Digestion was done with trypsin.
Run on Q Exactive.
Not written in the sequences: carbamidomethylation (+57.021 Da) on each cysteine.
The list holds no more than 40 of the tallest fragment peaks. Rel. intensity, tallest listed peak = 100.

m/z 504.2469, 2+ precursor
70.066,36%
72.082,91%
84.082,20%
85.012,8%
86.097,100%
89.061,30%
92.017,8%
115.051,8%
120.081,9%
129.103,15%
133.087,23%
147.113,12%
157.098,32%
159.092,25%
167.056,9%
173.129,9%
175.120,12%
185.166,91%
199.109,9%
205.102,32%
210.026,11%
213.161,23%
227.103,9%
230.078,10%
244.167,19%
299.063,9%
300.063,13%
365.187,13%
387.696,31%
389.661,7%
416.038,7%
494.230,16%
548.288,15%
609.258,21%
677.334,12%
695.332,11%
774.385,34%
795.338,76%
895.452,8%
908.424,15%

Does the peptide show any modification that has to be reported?
No reportable modification.

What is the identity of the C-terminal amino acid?
K, that is, lysine.

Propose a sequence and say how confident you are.
1. VLWDESMK, confident

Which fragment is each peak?
72.082 → imm(V)
84.082 → imm(K-NH3)
86.097 → imm(L/I)
129.103 → y1-H2O
147.113 → y1
159.092 → imm(W)
185.166 → a2
213.161 → b2
365.187 → y3
389.661 → y6-NH3++
494.230 → y4
609.258 → y5
795.338 → y6
908.424 → y7

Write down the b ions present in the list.
b2.

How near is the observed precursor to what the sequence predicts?
From the calculated m/z, 504.2470, an error of -0.1 ppm follows.